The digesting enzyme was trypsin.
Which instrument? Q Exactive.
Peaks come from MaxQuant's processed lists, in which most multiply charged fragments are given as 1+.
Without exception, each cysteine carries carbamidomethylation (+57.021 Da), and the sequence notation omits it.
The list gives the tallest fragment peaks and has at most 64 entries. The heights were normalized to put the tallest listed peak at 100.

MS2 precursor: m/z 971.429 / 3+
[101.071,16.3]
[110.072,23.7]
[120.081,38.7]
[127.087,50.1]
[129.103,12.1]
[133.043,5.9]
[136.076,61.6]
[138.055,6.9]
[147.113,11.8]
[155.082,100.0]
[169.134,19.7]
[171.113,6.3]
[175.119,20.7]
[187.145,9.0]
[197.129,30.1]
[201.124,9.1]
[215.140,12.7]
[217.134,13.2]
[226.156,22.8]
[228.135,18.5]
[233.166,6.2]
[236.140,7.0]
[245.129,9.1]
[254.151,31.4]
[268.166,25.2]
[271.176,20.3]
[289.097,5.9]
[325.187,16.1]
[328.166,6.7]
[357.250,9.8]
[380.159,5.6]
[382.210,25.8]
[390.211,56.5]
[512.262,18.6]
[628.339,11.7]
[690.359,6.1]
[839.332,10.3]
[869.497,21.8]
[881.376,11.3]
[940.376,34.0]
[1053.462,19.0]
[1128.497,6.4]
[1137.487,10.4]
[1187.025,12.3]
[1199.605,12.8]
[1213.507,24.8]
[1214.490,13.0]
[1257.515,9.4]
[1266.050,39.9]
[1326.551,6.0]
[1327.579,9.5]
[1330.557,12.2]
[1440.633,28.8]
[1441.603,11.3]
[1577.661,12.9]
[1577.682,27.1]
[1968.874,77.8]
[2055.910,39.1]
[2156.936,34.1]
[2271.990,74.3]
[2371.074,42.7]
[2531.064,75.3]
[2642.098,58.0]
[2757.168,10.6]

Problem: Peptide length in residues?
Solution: The peptide has 26 residues.

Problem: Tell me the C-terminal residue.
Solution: Arginine, i.e. R.

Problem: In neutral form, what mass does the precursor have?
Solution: Evaluating 3 × (m/z − 1.00728) gives 2911.265 Da.

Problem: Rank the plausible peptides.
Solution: GPVQCVDTSPFFHNLCLTCSSDGSAR [99%]

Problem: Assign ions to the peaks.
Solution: 101.07: Imm-Q; 110.07: Imm-H; 120.08: Imm-F; 127.09: a2; 133.04: Imm-C(cam); 155.08: b2; 169.13: int PV-CO; 175.12: y1; 187.15: int LT-CO; 197.13: int PV; 215.14: int LT; 217.13: int PF-CO; 226.16: a3; 228.14: int VQ; 236.14: b3-H2O; 245.13: int PF; 254.15: b3; 289.10: int QC; 325.19: int PVQ; 382.21: b4; 390.21: y4; 512.26: int FHNL; 839.33: y8; 940.38: y9; 1053.46: y10; 1213.51: y11; 1257.52: y22-NH3²⁺; 1266.05: y22²⁺; 1440.63: y13; 1577.68: y14; 1968.87: y17; 2055.91: y18; 2156.94: y19; 2271.99: y20; 2371.07: y21; 2531.06: y22; 2642.10: y23-NH3